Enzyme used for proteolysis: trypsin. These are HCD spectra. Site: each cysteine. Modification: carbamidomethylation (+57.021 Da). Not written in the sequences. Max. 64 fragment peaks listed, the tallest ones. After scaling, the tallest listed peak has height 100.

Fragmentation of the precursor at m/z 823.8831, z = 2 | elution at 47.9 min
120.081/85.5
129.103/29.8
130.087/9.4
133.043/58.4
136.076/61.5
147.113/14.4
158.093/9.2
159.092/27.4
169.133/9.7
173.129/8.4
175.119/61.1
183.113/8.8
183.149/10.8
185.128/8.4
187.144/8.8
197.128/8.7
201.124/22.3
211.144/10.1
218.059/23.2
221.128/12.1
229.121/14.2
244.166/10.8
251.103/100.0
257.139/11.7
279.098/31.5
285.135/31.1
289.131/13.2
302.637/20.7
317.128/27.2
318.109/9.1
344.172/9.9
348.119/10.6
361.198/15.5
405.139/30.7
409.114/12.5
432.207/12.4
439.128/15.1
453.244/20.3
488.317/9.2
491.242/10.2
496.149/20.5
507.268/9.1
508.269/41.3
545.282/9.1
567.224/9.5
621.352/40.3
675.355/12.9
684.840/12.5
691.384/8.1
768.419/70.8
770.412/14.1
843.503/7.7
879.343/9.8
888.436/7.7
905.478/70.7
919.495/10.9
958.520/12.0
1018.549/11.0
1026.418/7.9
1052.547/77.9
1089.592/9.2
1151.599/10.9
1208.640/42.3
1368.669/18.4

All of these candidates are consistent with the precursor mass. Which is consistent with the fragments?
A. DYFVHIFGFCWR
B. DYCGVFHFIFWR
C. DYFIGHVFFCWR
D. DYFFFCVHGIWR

B, peptide DYCGVFHFIFWR. The matched b and y ions number 5 for A, 16 for B, 5 for C and 5 for D.

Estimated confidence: 99%
Marked peaks: y1 (175.119); y2 (361.198); y3 (508.269); y4 (621.352); y5 (768.419); y6 (905.478); y6++ (453.244); y7 (1052.547); y9 (1208.640); y10 (1368.669); y10++ (684.840); b2 (279.098); b3 (439.128); b4 (496.149); b7 (879.343); b8 (1026.418); y1-NH3 (158.093); y2-NH3 (344.172); y3-NH3 (491.242); a2 (251.103); internal CG (218.059); internal FH-CO (257.139); internal FH (285.135); internal CGV (317.128); Imm-F (120.081); Imm-C(cam) (133.043); Imm-Y (136.076); Imm-W (159.092)